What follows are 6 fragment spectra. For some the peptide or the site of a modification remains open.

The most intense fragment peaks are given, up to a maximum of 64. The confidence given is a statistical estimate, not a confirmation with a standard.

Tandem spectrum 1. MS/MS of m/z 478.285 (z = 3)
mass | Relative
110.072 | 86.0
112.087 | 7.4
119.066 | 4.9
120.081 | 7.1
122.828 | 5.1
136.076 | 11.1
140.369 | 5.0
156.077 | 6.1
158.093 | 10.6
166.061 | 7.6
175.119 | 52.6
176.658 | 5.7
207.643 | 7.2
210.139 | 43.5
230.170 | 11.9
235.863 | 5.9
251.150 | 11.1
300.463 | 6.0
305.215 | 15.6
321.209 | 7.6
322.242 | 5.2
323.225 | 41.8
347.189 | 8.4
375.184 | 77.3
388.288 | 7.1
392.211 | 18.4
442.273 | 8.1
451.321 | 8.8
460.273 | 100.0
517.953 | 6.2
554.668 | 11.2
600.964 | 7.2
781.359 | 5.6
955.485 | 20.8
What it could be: not identified
Neutral mass: 1431.833 Da

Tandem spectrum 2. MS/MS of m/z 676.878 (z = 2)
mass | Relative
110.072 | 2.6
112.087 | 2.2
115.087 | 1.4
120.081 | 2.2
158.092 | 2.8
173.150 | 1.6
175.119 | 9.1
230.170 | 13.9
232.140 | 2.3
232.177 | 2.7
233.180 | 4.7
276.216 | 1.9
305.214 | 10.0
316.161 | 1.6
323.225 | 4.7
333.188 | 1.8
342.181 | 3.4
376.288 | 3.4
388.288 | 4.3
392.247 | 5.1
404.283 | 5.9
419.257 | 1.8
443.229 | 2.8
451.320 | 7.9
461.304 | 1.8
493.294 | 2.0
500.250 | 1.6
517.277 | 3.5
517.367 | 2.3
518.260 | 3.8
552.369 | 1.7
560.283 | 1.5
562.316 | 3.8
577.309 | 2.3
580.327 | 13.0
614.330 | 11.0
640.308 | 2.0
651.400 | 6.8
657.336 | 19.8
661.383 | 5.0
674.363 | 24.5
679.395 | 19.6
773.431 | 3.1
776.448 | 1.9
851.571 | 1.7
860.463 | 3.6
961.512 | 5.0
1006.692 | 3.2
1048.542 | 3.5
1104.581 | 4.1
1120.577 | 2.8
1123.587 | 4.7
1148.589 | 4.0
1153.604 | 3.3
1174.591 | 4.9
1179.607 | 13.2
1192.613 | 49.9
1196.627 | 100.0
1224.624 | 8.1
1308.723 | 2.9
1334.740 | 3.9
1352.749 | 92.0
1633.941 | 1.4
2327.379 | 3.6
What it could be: {"[TMTpro]-STSVPPFTGR": "high, 99%"}
Neutral mass: 1351.741 Da
What each peak is: 112.087 (imm R-NH3) | 120.081 (imm F) | 158.092 (y_1-NH3) | 175.119 (y_1) | 232.140 (y_2) | 305.214 (intact tag) | 316.161 (y_3-NH3) | 333.188 (y_3) | 342.181 (internal PPF) | 392.247 (b_1) | 443.229 (internal PPFT) | 493.294 (b_2) | 500.250 (internal PPFTG) | 560.283 (y_5-NH3) | 562.316 (b_3-H2O) | 577.309 (y_5) | 580.327 (b_3) | 651.400 (a_4) | 657.336 (y_6-NH3) | 661.383 (b_4-H2O) | 674.363 (y_6) | 679.395 (b_4) | 773.431 (y_7) | 776.448 (b_5) | 860.463 (y_8) | 961.512 (y_9) | 1352.749 (prec)

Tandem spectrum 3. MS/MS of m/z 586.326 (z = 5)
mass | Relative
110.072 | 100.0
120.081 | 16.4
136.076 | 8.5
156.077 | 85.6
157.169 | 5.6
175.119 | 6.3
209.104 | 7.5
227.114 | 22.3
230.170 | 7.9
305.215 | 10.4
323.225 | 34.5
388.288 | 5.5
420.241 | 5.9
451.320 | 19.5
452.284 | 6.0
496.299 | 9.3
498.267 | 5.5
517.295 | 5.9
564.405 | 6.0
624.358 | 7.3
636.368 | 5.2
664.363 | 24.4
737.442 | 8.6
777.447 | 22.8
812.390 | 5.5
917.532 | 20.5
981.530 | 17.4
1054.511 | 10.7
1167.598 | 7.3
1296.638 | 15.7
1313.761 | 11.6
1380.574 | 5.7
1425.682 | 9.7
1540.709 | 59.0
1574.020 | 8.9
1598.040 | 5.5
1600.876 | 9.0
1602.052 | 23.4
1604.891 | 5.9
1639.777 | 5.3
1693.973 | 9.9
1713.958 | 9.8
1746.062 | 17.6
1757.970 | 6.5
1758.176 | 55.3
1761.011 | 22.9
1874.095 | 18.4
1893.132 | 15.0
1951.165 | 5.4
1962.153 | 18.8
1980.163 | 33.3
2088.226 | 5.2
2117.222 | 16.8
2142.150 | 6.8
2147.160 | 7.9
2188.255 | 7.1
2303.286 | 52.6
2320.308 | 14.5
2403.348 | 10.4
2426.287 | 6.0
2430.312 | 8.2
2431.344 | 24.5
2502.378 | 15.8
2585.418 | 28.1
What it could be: not identified
Neutral mass: 2926.594 Da

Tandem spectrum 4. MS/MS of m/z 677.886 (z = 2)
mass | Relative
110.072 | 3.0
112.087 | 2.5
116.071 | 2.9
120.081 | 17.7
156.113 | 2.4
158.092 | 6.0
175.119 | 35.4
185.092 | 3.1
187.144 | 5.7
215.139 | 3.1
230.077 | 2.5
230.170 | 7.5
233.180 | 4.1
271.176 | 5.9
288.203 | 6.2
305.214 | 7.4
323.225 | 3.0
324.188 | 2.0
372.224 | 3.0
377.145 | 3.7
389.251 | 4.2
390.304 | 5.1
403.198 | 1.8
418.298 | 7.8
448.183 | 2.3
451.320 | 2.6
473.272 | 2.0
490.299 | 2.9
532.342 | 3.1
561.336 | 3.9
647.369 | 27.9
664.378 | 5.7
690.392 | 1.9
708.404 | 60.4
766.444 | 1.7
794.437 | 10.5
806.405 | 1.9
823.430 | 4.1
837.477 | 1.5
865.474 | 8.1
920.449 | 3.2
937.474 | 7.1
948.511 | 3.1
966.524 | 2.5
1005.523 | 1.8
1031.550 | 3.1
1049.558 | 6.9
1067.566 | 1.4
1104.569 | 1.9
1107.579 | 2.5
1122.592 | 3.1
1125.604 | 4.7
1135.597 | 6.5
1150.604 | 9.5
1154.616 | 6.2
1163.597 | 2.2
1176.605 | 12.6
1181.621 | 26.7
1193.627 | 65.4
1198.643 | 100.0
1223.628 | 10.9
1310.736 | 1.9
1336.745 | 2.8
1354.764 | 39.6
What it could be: {"[TMTpro]-LNDFATTIR": "high, 99%"}
Neutral mass: 1353.757 Da
What each peak is: 112.087 (imm R-NH3) | 120.081 (imm F) | 158.092 (y_1-NH3) | 175.119 (y_1) | 187.144 (internal TI-CO) | 215.139 (internal TI) | 230.077 (internal ND) | 271.176 (y_2-NH3) | 288.203 (y_2) | 305.214 (intact tag) | 372.224 (y_3-NH3) | 377.145 (internal NDF) | 389.251 (y_3) | 390.304 (a_1) | 418.298 (b_1) | 448.183 (internal NDFA) | 473.272 (y_4-NH3) | 490.299 (y_4) | 532.342 (b_2) | 561.336 (y_5) | 647.369 (b_3) | 690.392 (y_6-H2O) | 708.404 (y_6) | 766.444 (a_4) | 794.437 (b_4) | 806.405 (y_7-NH3) | 823.430 (y_7) | 837.477 (a_5) | 865.474 (b_5) | 920.449 (y_8-NH3) | 937.474 (y_8) | 948.511 (b_6-H2O) | 966.524 (b_6) | 1049.558 (b_7-H2O) | 1067.566 (b_7) | 1354.764 (prec)

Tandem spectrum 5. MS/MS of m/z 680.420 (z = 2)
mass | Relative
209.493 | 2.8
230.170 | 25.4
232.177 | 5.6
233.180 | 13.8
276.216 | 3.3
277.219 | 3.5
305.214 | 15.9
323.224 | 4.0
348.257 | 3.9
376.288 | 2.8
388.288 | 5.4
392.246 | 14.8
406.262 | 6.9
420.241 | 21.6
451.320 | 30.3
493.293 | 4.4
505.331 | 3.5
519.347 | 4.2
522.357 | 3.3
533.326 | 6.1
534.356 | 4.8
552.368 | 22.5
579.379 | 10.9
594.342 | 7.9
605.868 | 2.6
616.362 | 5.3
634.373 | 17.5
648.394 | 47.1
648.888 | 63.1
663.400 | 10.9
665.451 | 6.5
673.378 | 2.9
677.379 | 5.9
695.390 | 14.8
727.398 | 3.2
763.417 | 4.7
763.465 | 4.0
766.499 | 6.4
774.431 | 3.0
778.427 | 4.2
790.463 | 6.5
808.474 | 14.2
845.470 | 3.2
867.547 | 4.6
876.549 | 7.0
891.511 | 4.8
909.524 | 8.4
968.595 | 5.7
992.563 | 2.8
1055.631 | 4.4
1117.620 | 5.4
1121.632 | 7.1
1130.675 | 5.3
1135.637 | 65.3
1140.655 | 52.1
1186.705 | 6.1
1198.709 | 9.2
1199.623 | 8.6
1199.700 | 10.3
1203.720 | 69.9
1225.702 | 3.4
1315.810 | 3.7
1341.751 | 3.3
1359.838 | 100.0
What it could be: {"[TMTpro]-STTTITK[TMTpro]": "fairly high, 95%"}
Neutral mass: 1358.825 Da
What each peak is: 305.214 (intact tag) | 392.246 (b_1) | 451.320 (y_1) | 493.293 (b_2) | 534.356 (y_2-H2O) | 552.368 (y_2) | 594.342 (b_3) | 665.451 (y_3) | 677.379 (b_4-H2O) | 695.390 (b_4) | 766.499 (y_4) | 790.463 (b_5-H2O) | 808.474 (b_5) | 867.547 (y_5) | 891.511 (b_6-H2O) | 909.524 (b_6) | 968.595 (y_6) | 1359.838 (prec)

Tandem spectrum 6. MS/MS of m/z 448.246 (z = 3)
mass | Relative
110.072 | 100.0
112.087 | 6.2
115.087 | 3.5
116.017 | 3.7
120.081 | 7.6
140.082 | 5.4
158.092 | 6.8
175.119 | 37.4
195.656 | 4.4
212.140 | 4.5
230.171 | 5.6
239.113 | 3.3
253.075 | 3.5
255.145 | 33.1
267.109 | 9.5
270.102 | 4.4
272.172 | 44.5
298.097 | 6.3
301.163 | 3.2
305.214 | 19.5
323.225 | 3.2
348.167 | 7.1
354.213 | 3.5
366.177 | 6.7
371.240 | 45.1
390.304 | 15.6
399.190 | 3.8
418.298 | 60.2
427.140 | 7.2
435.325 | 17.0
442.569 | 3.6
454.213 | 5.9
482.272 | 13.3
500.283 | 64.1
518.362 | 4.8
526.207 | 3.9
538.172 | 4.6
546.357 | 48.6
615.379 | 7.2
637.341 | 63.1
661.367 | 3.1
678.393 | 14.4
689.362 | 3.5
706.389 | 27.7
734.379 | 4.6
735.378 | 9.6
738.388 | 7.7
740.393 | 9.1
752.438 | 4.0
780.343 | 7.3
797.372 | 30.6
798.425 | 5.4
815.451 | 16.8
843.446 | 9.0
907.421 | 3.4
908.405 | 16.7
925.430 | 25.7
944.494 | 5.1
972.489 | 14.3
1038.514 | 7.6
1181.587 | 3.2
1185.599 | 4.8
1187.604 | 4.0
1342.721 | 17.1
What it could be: {"[TMTpro]-LQC[Carbamidomethyl]HEVPR": "high, 99%"}
Neutral mass: 1341.716 Da
What each peak is: 110.072 (imm H) | 112.087 (imm R-NH3) | 158.092 (y_1-NH3) | 175.119 (y_1) | 239.113 (internal HE-CO) | 255.145 (y_2-NH3) | 267.109 (internal HE) | 270.102 (internal C[Carbamidomethyl]H-CO) | 272.172 (y_2) | 298.097 (internal C[Carbamidomethyl]H) | 305.214 (intact tag) | 348.167 (internal HEV-H2O) | 354.213 (y_3-NH3) | 366.177 (internal HEV) | 371.240 (y_3) | 390.304 (a_1) | 399.190 (y_6 2+) | 418.298 (b_1) | 427.140 (internal C[Carbamidomethyl]HE) | 442.569 (prec-NH3 3+) | 454.213 (y_7-H2O 2+) | 482.272 (y_4-H2O) | 500.283 (y_4) | 518.362 (a_2) | 526.207 (internal C[Carbamidomethyl]HEV) | 546.357 (b_2) | 637.341 (y_5) | 678.393 (a_3) | 689.362 (b_3-NH3) | 706.389 (b_3) | 780.343 (y_6-NH3) | 797.372 (y_6) | 815.451 (a_4) | 843.446 (b_4) | 907.421 (y_7-H2O) | 908.405 (y_7-NH3) | 925.430 (y_7) | 944.494 (a_5) | 972.489 (b_5) | 1342.721 (prec)

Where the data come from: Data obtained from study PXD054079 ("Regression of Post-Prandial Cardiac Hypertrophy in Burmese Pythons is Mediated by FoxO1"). The sample under study is from Python bivittatus. Digestion protease: trypsin. Source instrument: Q Exactive HF-X. Note that fragments of known charge are reported as if singly charged.